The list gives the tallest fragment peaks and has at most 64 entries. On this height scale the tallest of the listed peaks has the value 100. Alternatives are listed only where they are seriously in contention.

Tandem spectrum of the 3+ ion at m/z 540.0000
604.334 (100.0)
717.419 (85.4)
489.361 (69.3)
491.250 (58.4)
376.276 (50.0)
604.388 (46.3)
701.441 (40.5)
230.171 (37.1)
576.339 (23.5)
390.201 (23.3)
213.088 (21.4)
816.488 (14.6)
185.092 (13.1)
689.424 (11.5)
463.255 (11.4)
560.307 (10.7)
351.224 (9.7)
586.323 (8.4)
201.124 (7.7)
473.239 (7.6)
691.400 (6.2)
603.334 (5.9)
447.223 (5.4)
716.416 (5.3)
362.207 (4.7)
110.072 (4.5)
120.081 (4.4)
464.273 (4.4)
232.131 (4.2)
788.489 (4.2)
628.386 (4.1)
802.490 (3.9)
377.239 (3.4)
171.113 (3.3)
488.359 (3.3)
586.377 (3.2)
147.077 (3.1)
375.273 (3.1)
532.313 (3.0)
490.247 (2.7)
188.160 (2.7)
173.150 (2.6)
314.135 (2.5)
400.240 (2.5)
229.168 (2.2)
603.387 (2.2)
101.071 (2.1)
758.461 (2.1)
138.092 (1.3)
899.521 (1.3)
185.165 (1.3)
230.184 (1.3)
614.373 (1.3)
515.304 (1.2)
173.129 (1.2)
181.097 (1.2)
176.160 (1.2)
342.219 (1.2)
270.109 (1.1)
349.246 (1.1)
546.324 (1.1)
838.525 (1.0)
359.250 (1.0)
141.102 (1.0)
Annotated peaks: y1 +K(tmt) (376.28), y2 +L (489.36), y3 +D (604.39), y4 +P (701.44), y4++ (351.22), y5 +T (802.49), b1 +(tmt)-C(cam) (390.20), b2 +T (491.25), b3 +L (604.33), b4 +L (717.42), b5 +V (816.49), y1-NH3 (359.25), y3-H2O (586.38), y4-H2O++ (342.22), b2-H2O (473.24), b3-H2O (586.32), b6-H2O (899.52), a1 (362.21), a2 (463.26), a3 (576.34), a4 (689.42), a5 (788.49), int(VT-CO) (173.13), int(PD-CO) (185.09), int(VT) (201.12), int(PD) (213.09), int(TPD) (314.14), whole tag (230.17)
Top candidate: (tmt)-C(cam)TLLVTPDLK(tmt)
Confidence: 90%
PTMs: a TMT 6/10/11-plex tag on the N-terminus, carbamidomethylation on C1 and a TMT 6/10/11-plex tag on K10
Elemental formula: C67[13C]8H130N14[15N]2O20S
Theoretical neutral mass: 1616.9577 Da
Error: +12.6 ppm
Cleavages seen: 9 of 9
Measured neutral mass: 1616.978 Da
Residues the ladder does not order: none

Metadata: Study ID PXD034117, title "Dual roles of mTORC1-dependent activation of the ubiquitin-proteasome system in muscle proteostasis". Source organism: Mus musculus. The protein sample was treated with trypsin for digestion. Instrument: Q Exactive HF.